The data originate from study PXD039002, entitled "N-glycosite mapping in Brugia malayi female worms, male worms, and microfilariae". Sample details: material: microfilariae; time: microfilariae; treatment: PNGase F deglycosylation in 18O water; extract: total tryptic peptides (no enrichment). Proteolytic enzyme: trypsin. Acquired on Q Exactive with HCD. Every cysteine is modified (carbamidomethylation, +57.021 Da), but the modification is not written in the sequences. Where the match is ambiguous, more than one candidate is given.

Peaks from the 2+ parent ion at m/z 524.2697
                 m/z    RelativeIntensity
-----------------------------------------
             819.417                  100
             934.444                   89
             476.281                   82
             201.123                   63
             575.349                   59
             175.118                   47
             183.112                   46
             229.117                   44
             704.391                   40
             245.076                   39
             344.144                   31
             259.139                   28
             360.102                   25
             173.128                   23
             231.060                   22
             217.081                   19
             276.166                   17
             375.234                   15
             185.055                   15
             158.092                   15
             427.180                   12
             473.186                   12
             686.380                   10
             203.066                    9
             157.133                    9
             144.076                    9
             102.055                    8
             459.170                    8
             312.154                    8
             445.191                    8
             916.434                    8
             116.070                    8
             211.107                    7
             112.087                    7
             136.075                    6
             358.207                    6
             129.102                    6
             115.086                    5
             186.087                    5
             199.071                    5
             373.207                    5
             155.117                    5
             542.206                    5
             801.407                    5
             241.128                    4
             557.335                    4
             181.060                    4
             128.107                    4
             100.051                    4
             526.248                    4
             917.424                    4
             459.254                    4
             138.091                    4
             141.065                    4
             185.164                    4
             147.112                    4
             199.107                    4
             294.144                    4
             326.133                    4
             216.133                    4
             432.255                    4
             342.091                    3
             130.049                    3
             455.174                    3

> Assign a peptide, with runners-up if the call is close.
{"IDDEVTVTR": "99%"}

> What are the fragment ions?
175.118 → y1
276.166 → y2
375.234 → y3
476.281 → y4
575.349 → y5
704.391 → y6
819.417 → y7
934.444 → y8
229.117 → b2
344.144 → b3
473.186 → b4
158.092 → y1-NH3
259.139 → y2-NH3
358.207 → y3-NH3
459.254 → y4-NH3
557.335 → y5-H2O
686.380 → y6-H2O
801.407 → y7-H2O
916.434 → y8-H2O
917.424 → y8-NH3
211.107 → b2-H2O
326.133 → b3-H2O
455.174 → b4-H2O
201.123 → a2
445.191 → a4
203.066 → int DD-CO
217.081 → int DE-CO
231.060 → int DD
245.076 → int DE
342.091 → int DDE-H2O
360.102 → int DDE
459.170 → int DDEV
102.055 → E immonium
112.087 → R-NH3 immonium

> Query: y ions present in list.
y1, y2, y3, y4, y5, y6, y7 and y8.

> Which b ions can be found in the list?
b2, b3 and b4.

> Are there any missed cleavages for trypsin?
Zero.

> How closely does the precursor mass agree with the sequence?
We calculate m/z 524.2695, so the error is +0.4 ppm.